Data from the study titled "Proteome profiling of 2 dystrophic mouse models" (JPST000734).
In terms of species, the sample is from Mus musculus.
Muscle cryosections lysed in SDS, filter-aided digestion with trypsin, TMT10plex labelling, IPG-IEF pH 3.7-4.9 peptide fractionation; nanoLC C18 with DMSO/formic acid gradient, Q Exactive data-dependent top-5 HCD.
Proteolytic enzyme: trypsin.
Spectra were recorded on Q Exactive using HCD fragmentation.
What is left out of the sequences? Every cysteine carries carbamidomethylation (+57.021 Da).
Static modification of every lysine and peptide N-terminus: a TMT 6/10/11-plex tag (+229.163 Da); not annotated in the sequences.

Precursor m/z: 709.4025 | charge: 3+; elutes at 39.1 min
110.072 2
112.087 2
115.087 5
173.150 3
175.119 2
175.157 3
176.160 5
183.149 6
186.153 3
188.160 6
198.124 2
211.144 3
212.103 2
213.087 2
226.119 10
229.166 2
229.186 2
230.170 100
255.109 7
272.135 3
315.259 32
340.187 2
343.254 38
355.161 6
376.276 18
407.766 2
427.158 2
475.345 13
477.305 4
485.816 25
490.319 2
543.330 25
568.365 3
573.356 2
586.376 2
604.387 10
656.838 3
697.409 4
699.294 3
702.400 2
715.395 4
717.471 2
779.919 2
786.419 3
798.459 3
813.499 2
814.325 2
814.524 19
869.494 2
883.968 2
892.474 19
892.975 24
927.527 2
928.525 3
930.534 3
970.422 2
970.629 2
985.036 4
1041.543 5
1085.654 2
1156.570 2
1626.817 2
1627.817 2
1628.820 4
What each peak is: 376.28 (y1), 475.35 (y2), 604.39 (y3), 717.47 (y4), 814.52 (y5), 407.77 (y5^2+), 970.63 (y6), 485.82 (y6^2+), 1085.65 (y7), 543.33 (y7^2+), 715.40 (y11^2+), 779.92 (y12^2+), 892.47 (y14^2+), 343.25 (b1), 568.37 (b3), 697.41 (b4), 798.46 (b5), 869.49 (b6), 1041.54 (b8), 1156.57 (b9), 656.84 (b10^2+), 586.38 (y3-H2O), 477.31 (y6-NH3^2+), 883.97 (y14-NH3^2+), 315.26 (a1), 183.15 (internal-PI-CO), 198.12 (internal-PQ-CO), 211.14 (internal-PI), 226.12 (internal-PQ), 272.14 (internal-DR), 340.19 (internal-PIE), 355.16 (internal-PQE), 112.09 (imm(R-NH3)), 230.17 (whole tag), 892.98 (y14^2+ isotope)
Ranked matches:
#1 LPQETAGN[Deamidated]DRPIEVK | almost certain, 99%
PTMs: deamidation on N8; Elemental formula: C87[13C]8H158N22[15N]2O30; Calculated monoisotopic mass: 2125.1785 Da; Mass error: +3.4 ppm; Matched intensity: 83%; Bond coverage: 12 of 14; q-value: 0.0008; Protein match: Protein phosphatase 1 regulatory subunit 3A (Ppp1r3a, Q99MR9); Position in protein: 732-746; Organism: Mus musculus; Neutral mass: 2125.186 Da